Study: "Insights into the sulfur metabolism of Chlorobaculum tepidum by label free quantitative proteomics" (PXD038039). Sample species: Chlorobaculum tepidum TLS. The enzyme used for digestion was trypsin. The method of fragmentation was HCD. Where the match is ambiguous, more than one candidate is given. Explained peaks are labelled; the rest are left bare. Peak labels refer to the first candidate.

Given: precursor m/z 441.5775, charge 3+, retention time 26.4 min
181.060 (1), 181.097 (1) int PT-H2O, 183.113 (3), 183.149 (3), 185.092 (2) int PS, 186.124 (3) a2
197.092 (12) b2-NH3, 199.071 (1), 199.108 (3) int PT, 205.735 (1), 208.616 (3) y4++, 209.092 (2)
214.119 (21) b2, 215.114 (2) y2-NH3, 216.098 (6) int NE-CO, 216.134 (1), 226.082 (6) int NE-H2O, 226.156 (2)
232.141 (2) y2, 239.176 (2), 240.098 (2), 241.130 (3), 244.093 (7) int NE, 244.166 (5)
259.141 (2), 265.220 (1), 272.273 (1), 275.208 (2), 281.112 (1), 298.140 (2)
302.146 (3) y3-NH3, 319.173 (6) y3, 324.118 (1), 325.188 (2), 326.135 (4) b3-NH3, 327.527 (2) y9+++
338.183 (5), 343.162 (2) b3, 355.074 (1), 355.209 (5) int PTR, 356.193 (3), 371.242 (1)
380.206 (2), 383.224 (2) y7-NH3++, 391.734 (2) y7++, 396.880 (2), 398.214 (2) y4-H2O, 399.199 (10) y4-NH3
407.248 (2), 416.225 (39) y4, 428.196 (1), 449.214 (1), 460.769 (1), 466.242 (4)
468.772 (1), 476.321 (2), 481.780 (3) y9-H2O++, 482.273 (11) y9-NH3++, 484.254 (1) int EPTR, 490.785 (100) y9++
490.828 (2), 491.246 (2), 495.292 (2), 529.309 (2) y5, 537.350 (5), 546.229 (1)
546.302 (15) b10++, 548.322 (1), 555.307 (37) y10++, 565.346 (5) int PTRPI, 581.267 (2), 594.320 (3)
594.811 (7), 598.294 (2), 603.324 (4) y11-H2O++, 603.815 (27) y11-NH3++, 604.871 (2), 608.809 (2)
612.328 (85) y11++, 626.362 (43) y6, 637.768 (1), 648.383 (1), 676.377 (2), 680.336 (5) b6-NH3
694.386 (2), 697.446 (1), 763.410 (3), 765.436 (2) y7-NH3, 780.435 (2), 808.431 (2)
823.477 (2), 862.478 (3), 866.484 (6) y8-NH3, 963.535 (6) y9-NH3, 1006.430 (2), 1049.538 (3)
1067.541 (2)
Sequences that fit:
1) VNEPTRPIPSGR (99%)
Modified residues: none
Elemental formula: C56H95N19O18
Calculated monoisotopic mass: 1321.7102 Da
Share of listed intensity explained: 80%
Backbone bonds with an ion: 9 of 11
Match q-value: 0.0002
Source protein: Bacteriochlorophyll c synthase (bchK, Q8KB06)
Precursor neutral mass: 1321.711 Da
Order not shown by the fragments: P4-T5, G11-R12